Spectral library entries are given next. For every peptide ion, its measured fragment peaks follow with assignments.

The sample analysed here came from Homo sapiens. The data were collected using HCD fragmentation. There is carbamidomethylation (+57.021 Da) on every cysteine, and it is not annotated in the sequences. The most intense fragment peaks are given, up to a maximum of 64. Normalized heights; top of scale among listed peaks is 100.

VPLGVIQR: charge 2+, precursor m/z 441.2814
BEGIN PEAKS
1. (120.081 5)
2. (129.102 4)
3. (147.113 2)
4. (169.133 13) a2
5. (171.113 1) LG internal
6. (175.118 8) y1
7. (183.149 34) PL-CO internal
8. (197.128 15) b2
9. (211.143 16) PL internal
10. (228.133 2)
11. (268.164 5) PLG internal
12. (270.180 2) LGV internal
13. (286.150 2) y2-NH3
14. (298.688 1)
15. (303.177 3) y2
16. (310.211 2) b3
17. (339.237 4) a4
18. (343.220 2) y6 2+
19. (367.233 6) b4
20. (391.746 71) y7 2+
21. (399.233 2) y3-NH3
22. (416.260 15) y3
23. (433.741 1)
24. (456.292 3)
25. (515.329 6) y4
26. (555.322 1) y5-NH3
27. (557.337 2)
28. (572.350 100) y5
29. (581.292 1)
30. (596.369 2)
31. (608.373 1) PLGVIQ internal
32. (645.373 1)
33. (656.407 2)
34. (685.433 69) y6
35. (695.416 1)
36. (696.303 2)
37. (732.404 2)
38. (767.349 2)
39. (782.485 26) y7
END PEAKS
Certainty: firm

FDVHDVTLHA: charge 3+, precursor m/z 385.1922
BEGIN PEAKS
1. (103.055 8)
2. (110.072 56) Imm-H
3. (120.081 100) Imm-F
4. (129.103 2)
5. (130.066 1)
6. (136.076 1)
7. (147.113 1)
8. (156.077 1)
9. (159.092 1)
10. (166.061 2)
11. (175.119 1)
12. (187.108 8)
13. (192.946 3)
14. (209.104 3) y2-H2O
15. (217.097 3)
16. (220.109 1)
17. (227.114 16) y2
18. (235.108 2) a2
19. (236.121 1)
20. (237.134 3) VH internal
21. (251.151 1) LH internal
22. (253.093 5) HD internal
23. (258.161 1)
24. (263.103 2) b2
25. (307.633 1) b5 2+
26. (322.188 1) y3-H2O
27. (334.152 2)
28. (340.198 2) y3
29. (352.162 6) DVH internal
30. (352.181 2)
31. (361.184 2)
32. (396.704 17) y7 2+
33. (435.199 2)
34. (441.247 2) y4
35. (446.239 2) y8 2+
36. (451.232 2) VHDV internal
37. (459.228 2)
38. (467.189 4) DVHD internal
39. (468.234 1)
40. (503.751 7) y9 2+
41. (538.301 1)
42. (540.315 2) y5
43. (548.283 2)
44. (566.249 2)
45. (566.298 5)
46. (614.258 2) b5
47. (649.294 5)
48. (655.340 6) y6
49. (667.304 4)
50. (762.379 4)
51. (780.391 2)
52. (792.401 2) y7
END PEAKS
Certainty: firm